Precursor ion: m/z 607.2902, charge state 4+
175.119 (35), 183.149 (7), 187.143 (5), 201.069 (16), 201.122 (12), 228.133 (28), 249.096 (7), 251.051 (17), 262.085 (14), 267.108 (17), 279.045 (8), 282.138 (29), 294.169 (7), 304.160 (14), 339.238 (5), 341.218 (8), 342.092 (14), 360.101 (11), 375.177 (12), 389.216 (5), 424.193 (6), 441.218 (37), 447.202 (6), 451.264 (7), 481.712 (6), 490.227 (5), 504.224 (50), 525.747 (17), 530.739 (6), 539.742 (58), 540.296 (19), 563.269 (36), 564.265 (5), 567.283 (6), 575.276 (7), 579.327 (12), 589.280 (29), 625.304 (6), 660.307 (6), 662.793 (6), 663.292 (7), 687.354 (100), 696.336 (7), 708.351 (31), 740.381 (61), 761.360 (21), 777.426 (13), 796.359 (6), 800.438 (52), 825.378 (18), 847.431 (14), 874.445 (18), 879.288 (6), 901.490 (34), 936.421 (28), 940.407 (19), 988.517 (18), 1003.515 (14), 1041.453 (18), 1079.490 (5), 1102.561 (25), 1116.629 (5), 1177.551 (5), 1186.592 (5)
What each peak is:
175.119  y1
249.096  int. HE-H2O
262.085  int. M(ox)N
267.108  int. HE
282.138  b5(2+)
294.169  b2
304.160  y2
375.177  b6(2+)
424.193  y3-NH3
441.218  y3
447.202  b8(2+)
504.224  b9(2+)
530.739  b10-H2O(2+)
539.742  b10(2+)
540.296  y4
563.269  b5
589.280  b11(2+)
625.304  y10(2+)
660.307  y17(3+)
662.793  b12(2+)
663.292  b12(2+)+i
687.354  y5
800.438  y6
901.490  y7
988.517  y8
1102.561  y9
1177.551  b11
Proposed sequence: HRGPDWSGNAVM(ox)NSTIFVHER (prob. 99%)
Modified residues: oxidation on M12 | Error: -1.2 ppm | Explained intensity: 57% | Bond coverage: 17 of 20 | Neutral mass: 2425.132 Da | Order not shown by the fragments: H1-R2, G3-P4, S7-G8

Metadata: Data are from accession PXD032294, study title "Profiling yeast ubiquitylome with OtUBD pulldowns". The sample was prepared from Saccharomyces cerevisiae. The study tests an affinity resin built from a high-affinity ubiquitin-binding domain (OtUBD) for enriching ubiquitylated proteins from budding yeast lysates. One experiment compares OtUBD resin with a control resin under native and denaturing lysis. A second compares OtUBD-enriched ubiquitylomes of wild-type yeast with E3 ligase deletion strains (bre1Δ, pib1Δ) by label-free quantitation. Cleavage enzyme: trypsin. The peptides were measured on Q Exactive.